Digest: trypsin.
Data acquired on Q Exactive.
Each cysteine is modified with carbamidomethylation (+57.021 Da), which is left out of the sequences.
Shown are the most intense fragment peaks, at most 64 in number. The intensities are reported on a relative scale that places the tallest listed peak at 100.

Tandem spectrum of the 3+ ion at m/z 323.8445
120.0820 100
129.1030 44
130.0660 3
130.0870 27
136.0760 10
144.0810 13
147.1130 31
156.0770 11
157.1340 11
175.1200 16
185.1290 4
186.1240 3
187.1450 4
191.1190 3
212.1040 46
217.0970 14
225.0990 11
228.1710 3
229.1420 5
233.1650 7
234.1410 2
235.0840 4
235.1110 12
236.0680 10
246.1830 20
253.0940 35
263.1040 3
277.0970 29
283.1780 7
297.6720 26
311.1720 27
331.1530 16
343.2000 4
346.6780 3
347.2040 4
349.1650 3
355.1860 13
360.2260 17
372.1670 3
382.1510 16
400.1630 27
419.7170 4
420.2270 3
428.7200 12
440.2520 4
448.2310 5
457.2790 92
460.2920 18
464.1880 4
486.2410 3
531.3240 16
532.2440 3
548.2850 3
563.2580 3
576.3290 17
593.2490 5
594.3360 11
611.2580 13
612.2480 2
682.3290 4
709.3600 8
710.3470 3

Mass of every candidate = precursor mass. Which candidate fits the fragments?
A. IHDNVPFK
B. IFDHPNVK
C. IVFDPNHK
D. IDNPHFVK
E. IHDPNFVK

The answer is B, IFDHPNVK. A count of matched b and y ions gives 2 for A, 10 for B, 3 for C, 3 for D and 3 for E.

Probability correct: 99%
Peaks accounted for: 120.0820 (Imm-F), 129.1030 (y1-H2O), 130.0870 (y1-NH3), 147.1130 (y1), 212.1040 (internal PN), 225.0990 (internal DH-CO), 228.1710 (y2-H2O), 229.1420 (y4++), 233.1650 (a2), 246.1830 (y2), 253.0940 (internal DH), 263.1040 (internal FD), 297.6720 (y5++), 311.1720 (internal PNV), 343.2000 (y3-NH3), 349.1650 (internal HPN), 355.1860 (y6++), 360.2260 (y3), 400.1630 (internal FDH), 419.7170 (y7-H2O++), 428.7200 (y7++), 440.2520 (y4-NH3), 448.2310 (internal HPNV), 457.2790 (y4), 464.1880 (internal DHPN), 594.3360 (y5), 709.3600 (y6)